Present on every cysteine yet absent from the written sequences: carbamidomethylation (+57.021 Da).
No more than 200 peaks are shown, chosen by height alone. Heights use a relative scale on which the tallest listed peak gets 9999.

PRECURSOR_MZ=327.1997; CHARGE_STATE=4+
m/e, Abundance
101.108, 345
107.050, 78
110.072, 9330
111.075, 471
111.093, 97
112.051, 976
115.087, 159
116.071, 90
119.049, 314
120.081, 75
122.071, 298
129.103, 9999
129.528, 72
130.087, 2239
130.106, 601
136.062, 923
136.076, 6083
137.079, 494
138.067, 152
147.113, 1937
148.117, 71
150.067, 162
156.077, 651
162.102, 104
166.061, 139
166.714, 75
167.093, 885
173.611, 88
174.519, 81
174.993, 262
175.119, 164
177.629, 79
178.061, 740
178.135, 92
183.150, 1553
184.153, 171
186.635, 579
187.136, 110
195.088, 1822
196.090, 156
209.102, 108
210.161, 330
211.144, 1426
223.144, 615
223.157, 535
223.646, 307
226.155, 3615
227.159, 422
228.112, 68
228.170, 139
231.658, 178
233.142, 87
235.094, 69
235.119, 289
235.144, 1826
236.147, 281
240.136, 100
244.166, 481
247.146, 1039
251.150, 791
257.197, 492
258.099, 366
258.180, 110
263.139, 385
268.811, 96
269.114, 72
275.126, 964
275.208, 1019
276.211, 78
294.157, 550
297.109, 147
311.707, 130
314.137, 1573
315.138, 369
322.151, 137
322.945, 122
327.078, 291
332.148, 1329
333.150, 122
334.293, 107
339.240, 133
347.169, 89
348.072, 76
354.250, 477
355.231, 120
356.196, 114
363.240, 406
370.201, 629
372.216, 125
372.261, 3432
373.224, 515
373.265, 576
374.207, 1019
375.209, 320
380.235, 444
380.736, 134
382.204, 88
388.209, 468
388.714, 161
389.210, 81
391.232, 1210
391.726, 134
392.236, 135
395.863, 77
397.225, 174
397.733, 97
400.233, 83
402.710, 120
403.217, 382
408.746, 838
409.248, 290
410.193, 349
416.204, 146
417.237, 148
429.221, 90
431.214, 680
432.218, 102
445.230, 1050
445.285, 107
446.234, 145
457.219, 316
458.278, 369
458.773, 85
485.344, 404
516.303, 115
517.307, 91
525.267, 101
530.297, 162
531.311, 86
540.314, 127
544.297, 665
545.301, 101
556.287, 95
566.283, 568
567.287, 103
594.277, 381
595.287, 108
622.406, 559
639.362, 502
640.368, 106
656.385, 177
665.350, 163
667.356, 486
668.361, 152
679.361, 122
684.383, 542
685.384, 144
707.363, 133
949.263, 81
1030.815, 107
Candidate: KVYVGHHIPKK
Reliability: 99%
Alternatives: none
Elemental formula: C62H100N18O13; Calculated monoisotopic mass: 1304.7717 Da; Mass error: -1.6 ppm; Matched intensity: 76%; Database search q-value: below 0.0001; Species: Neurospora crassa; Measured neutral mass: 1304.770 Da
Ion assignments:
mz,ion
147.113,y_1+
275.208,y_2+
372.261,y_3+
186.635,y_3++
485.344,y_4+
622.406,y_5+
311.707,y_5++
380.235,y_6++
408.746,y_7++
458.278,y_8++
228.170,b_2+
391.232,b_3+
684.383,b_6+
516.303,b_9++
129.103,y_1-H2O+
130.087,y_1-NH3+
257.197,y_2-H2O+
258.180,y_2-NH3+
354.250,y_3-H2O+
355.231,y_3-NH3+
400.233,y_7-NH3++
210.161,b_2-H2O+
211.144,b_2-NH3+
373.224,b_3-H2O+
374.207,b_3-NH3+
530.297,b_5-NH3+
667.356,b_6-NH3+
402.710,b_7-NH3++
101.108,a_1+
363.240,a_3+
656.385,a_6+
322.945,precursor-NH3++++
167.093,internal GH-CO
195.088,internal GH
223.157,internal HI-CO
226.155,internal PK
235.144,internal VY-CO
251.150,internal HI
263.139,internal VY
275.126,internal HH
294.157,internal VGH
332.148,internal GHH
339.240,internal IPK
388.209,internal HHI
431.214,internal VGHH
445.230,internal GHHI
457.219,internal YVGH
110.072,Imm-H
136.076,Imm-Y
111.075,Imm-H isotope
130.106,y_1-H2O+ isotope
137.079,Imm-Y isotope
148.117,y_1+ isotope
187.136,y_3++ isotope
196.090,internal GH isotope
227.159,internal PK isotope
236.147,internal VY-CO isotope
276.211,y_2+ isotope
333.150,internal GHH isotope
373.265,y_3+ isotope
375.209,b_3-NH3+ isotope
380.736,y_6++ isotope
389.210,internal HHI isotope
392.236,b_3+ isotope
409.248,y_7++ isotope
432.218,internal VGHH isotope
446.234,internal GHHI isotope
668.361,b_6-NH3+ isotope
685.384,b_6+ isotope

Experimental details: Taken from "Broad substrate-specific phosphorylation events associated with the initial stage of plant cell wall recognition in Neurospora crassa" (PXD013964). Taxonomy: Neurospora crassa. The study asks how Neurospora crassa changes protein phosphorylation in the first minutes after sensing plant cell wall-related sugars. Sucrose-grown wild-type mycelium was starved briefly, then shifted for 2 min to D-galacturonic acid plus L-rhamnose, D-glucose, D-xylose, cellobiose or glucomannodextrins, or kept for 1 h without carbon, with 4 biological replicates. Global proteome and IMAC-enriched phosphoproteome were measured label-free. Experimental condition: strain: FGSC 2489; genotype: wild type; medium: Vogel's salts, pre-grown on 2% sucrose; treatment: D-galacturonic acid + L-rhamnose; dose: 1 mM each; time: 2 minute. Digested with trypsin. Spectra from Q Exactive.